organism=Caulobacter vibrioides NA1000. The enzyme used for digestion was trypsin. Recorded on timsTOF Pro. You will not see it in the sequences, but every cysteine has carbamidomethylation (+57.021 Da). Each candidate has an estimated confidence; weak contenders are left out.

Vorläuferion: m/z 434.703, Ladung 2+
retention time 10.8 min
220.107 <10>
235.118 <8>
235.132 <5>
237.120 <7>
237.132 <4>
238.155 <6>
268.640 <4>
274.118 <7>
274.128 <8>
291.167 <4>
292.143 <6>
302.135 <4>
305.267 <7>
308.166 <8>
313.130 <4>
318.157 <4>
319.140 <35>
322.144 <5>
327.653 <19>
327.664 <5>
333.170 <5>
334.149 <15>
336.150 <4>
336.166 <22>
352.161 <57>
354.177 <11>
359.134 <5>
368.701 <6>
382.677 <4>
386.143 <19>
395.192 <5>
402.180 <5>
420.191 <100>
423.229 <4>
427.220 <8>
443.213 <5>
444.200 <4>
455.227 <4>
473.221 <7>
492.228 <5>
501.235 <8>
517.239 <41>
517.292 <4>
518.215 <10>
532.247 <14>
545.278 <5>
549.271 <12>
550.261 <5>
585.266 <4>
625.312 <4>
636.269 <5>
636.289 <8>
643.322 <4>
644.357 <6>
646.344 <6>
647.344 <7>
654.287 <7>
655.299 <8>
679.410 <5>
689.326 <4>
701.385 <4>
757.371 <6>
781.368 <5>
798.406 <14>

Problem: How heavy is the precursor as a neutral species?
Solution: From (m/z − 1.00728) × 2 we get 867.391 Da.

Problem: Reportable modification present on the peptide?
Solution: No.

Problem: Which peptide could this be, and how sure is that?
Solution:
1. DVHPTHY, probability 0.90

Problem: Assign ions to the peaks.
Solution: 420.191 = y3 | 352.161 = b3 | 517.239 = y4 | 319.140 = y2 | 336.166 = int. HPT | 327.653 = y5^2+ | 334.149 = b3-H2O | 532.247 = b5-H2O | 235.118 = int. HP | 636.289 = y5-H2O | 473.221 = int. HPTH | 402.180 = y3-H2O | 550.261 = b5 | 318.157 = int. HPT-H2O | 237.132 = int. VH

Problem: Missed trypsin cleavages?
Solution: None were missed.

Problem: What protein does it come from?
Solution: DNA-directed RNA polymerase subunit beta (rpoB, B8GZW7), residues 557 to 563.

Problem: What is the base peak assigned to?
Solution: The ion observed at m/z 420.191 is y3. It represents the last 3 residues (THY), charge 1+.

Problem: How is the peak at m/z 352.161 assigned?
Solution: Assignment for m/z 352.161: b3, i.e. the first 3 residues (DVH), charge 1+.